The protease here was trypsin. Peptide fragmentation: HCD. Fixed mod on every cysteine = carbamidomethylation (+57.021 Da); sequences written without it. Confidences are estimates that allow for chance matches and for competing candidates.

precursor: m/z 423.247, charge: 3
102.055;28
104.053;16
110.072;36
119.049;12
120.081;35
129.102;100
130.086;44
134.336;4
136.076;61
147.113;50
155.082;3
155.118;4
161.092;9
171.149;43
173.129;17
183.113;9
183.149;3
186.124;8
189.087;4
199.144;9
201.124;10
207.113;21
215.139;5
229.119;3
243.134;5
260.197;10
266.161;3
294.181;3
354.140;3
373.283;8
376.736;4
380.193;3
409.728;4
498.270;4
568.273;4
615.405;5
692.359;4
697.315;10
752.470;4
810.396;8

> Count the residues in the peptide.
Peptide length = 11 residues.

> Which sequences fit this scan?
VVTSEHLELLK
Confidence in the match: 0.99

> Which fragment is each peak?
102.055 -> E immonium; 110.072 -> H immonium; 129.102 -> y1-18; 130.086 -> y1-17; 147.113 -> y1; 171.149 -> a2; 199.144 -> b2; 260.197 -> y2; 354.140 -> internal-SEH; 373.283 -> y3; 376.736 -> y6^2; 380.193 -> internal-EHL; 615.405 -> y5; 752.470 -> y6

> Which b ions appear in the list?
b2.

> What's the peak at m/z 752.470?
At m/z 752.470 the ion is y6, which denotes the last 6 residues (HLELLK), charge 1+.

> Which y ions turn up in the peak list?
y1, y2, y3, y5 and y6.

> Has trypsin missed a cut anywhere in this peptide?
No, none.